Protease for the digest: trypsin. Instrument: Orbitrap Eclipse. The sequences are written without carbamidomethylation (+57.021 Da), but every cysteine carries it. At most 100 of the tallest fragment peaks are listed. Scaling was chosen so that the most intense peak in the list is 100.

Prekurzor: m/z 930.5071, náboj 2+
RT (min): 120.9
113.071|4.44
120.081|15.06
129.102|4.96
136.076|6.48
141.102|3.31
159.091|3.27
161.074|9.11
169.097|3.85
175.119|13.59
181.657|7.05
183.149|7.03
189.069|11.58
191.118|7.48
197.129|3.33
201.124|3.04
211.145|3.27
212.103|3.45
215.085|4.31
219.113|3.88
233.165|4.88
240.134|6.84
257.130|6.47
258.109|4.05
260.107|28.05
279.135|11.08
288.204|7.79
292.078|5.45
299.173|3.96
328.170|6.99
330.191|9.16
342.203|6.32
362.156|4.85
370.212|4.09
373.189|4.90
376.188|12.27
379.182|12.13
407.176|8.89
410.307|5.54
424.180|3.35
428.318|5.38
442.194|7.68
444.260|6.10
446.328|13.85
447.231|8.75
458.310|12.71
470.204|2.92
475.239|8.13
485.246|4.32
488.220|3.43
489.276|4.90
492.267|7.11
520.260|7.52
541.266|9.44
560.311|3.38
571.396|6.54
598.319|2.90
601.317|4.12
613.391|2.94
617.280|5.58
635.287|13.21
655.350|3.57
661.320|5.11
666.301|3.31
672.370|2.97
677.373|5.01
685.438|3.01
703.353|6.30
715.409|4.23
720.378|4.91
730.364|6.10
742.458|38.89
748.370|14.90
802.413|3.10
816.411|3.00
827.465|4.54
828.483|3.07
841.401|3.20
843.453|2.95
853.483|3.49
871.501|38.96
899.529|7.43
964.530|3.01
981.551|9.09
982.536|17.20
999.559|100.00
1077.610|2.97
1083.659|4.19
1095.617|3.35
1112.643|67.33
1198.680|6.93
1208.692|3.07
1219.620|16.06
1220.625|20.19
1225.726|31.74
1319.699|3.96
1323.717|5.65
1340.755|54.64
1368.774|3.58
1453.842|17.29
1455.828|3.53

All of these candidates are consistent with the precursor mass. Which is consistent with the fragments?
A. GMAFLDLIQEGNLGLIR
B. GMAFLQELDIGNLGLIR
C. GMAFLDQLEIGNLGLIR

Candidate A: GMAFLDLIQEGNLGLIR. Matched b and y ions: 18 for A, 13 for B and 14 for C.

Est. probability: 0.99
Ion assignments: y9 = 999.559 | y10 = 1112.643 | y12 = 1340.755 | y8 = 871.501 | y7 = 742.458 | y11 = 1225.726 | b3 = 260.107 | y13 = 1453.842 | y9-NH3 = 982.536 | Imm-F = 120.081 | b7 = 748.370 | y1 = 175.119 | b6 = 635.287 | y4 = 458.310 | internal FLD = 376.188 | a4 = 379.182 | b2 = 189.069 | a2 = 161.074 | y9-H2O = 981.551 | b4 = 407.176 | y2 = 288.204 | b5 = 520.260 | internal AF-CO = 191.118 | a5 = 492.267 | y5 = 571.396 | internal LDL = 342.203 | b7-H2O = 730.364 | y12-NH3 = 1323.717 | b6-H2O = 617.280 | a7 = 720.378 | y15-H2O(2+) = 827.465 | internal QE = 258.109 | internal AF = 219.113 | y8-H2O = 853.483 | y10-NH3 = 1095.617 | y11-NH3 = 1208.692 | y6 = 685.438 | b8-H2O = 843.453